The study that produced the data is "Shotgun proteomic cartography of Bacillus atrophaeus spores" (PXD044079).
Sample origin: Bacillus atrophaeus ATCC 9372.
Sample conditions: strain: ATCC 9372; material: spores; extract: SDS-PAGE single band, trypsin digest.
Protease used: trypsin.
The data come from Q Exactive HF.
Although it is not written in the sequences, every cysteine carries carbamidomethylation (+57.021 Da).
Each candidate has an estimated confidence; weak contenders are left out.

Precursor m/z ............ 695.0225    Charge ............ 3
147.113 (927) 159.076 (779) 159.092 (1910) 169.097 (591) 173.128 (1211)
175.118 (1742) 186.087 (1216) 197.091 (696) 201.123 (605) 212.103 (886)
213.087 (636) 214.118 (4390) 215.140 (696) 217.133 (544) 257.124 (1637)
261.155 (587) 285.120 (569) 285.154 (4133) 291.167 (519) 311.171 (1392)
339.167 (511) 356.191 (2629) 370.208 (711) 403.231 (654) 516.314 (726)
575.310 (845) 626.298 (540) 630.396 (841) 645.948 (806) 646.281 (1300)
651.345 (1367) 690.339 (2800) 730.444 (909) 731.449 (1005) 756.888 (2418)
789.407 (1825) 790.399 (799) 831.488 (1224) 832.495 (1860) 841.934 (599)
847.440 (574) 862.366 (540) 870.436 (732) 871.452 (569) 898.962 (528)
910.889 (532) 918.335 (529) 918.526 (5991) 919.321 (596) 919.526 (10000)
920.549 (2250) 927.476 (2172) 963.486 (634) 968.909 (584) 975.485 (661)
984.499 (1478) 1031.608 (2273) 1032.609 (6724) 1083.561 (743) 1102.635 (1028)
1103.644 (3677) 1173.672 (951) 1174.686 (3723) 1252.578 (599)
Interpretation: ASAGGGGIGMQLVHSEEELIK
Match probability: 90%
Molecular formula: C88H147N25O31S
Calculated mass: 2082.0416 Da
Error: +2.0 ppm
Intensity explained: 11%
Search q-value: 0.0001
Protein: biotin carboxylase (BATR1942_07175, A0ABM5LXE7)
Protein positions: 160-180
Species: Bacillus atrophaeus
Neutral mass: 2082.046 Da
Residues the ladder does not order: A1-S2, G7-I8, G9-L12, S15-I20
Labelled peaks: 147.11: y1; 847.44: y7; 984.50: y8; 1083.56: y9; 756.89: y13^2; 841.93: y15^2; 898.96: y17^2; 927.48: y18^2; 159.08: b2; 212.10: b3-H2O
Another precursor seems to contribute: VNAAISTTLLLDR [z=2] - 175.12: y1; 214.12: b2; 285.15: b3; 356.19: b4; 403.23: y3; 516.31: y4; 730.44: y6; 831.49: y7; 918.53: y8; 1031.61: y9